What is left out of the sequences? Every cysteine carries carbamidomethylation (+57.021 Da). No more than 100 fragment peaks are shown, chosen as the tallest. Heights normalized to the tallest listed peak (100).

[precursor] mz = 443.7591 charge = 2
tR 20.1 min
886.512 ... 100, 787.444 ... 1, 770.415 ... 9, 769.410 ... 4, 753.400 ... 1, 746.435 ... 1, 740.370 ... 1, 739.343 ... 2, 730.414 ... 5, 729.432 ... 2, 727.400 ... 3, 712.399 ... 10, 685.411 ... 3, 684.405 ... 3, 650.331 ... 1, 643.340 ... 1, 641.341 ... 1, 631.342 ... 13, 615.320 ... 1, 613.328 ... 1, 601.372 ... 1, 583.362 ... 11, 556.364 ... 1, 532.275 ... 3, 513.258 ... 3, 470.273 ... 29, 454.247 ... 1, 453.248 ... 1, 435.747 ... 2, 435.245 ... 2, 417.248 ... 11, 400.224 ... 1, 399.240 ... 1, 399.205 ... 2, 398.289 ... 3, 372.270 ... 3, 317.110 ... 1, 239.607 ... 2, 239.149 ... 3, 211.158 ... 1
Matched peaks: {"417.248": "y3", "532.275": "y4", "631.342": "y5", "787.444": "y6", "470.273": "b4", "583.362": "b5", "712.399": "b6", "399.240": "y3-H2O", "400.224": "y3-NH3", "613.328": "y5-H2O", "770.415": "y6-NH3", "239.149": "b2-NH3", "453.248": "b4-NH3", "684.405": "a6", "435.245": "parent-NH3++", "886.512": "parent"}
Top candidate: VRVDLER 99%
Mods: none | Theoretical neutral mass: 885.5032 Da | Mass error: +0.5 ppm | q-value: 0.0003 | From protein: Thiamine-monophosphate kinase (thiL, Q9A8J2)

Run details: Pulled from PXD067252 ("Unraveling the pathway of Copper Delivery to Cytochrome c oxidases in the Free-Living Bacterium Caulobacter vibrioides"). The sample was prepared from Caulobacter vibrioides NA1000. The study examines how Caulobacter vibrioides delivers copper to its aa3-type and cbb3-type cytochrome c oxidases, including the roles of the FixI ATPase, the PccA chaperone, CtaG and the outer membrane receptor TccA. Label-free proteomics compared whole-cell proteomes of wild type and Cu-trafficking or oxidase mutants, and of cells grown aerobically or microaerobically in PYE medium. Digested with trypsin. Recorded on timsTOF Pro.